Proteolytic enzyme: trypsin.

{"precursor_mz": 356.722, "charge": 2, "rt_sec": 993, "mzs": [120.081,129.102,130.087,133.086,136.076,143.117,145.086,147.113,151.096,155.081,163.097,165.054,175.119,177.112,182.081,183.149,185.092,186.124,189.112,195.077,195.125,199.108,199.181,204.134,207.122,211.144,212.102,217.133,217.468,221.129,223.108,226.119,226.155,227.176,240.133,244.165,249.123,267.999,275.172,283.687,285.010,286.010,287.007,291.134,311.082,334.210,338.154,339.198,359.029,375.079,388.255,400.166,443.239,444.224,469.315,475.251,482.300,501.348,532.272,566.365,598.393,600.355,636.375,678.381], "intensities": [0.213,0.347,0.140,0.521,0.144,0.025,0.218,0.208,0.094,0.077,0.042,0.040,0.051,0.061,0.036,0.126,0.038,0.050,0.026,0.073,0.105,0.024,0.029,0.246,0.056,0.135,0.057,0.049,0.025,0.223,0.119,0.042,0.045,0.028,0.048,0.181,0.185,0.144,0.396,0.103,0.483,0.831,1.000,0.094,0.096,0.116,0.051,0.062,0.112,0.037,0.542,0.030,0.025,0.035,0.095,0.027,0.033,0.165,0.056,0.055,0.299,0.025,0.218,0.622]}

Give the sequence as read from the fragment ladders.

With m/z 356.722 and charge 2+, the precursor has a neutral mass of 711.429 Da.

y ladder, read from the C-terminal end, beginning with water plus a proton (19.018):
y1 147.113: +128.095 = K
y2 204.134: +57.021 = G
y3 275.172: +71.038 = A
y4 388.255: +113.083 = L/I
y6 598.393: +210.138 = possibly L/I + P (order not shown)
Last y ion to whole peptide (MH+): 114.04 = N

Result: N<gap 210.138>LAGK, incomplete where a mass is shown. Any L could be I.

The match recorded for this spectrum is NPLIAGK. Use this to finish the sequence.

The gap of 210.138 is PL, calculated 210.137.
Peptide mass: 711.428 Da (calculated).

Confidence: 99%
Marked peaks: {"y1-18": 129.102, "y1-17": 130.087, "y1": 147.113, "y2-18": 186.124, "b2-17": 195.077, "y2": 204.134, "b2": 212.102, "y3": 275.172, "y4": 388.255, "y6": 598.393}